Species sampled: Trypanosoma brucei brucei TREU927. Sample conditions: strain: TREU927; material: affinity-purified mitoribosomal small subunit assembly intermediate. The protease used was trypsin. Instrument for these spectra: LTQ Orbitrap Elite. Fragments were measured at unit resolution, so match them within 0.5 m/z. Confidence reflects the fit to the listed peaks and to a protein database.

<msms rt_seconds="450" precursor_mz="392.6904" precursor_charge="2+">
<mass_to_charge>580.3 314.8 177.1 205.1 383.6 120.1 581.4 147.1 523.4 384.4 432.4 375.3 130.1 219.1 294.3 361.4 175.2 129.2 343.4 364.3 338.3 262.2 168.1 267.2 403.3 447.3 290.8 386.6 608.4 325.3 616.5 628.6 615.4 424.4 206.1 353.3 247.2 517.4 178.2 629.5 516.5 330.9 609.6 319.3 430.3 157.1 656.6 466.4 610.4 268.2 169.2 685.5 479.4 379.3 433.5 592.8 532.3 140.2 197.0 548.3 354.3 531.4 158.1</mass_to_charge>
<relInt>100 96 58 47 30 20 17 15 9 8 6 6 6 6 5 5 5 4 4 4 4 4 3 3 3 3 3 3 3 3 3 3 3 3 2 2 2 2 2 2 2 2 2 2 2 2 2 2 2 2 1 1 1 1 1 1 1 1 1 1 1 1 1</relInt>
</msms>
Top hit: GFGGQYR, probability 99%
Modifications: none
Elemental formula: C35H49N11O10
Calculated mass: 783.3664 Da
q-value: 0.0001
Source protein: Mitochondrial RNA binding complex 1 subunit (Tb03.30P12.500, Q57ZC9)
Neutral mass: 783.366 Da
Order not fixed by the main ion series: G1-F2, G4-Q5
Peak annotations: 120.1 immonium F, 175.2 y1, 177.1 a2, 205.1 b2, 262.2 b3, 338.3 y2, 383.6 precursor-H2O(2+), 447.3 b5, 523.4 y4, 580.3 y5, 581.4 y5+i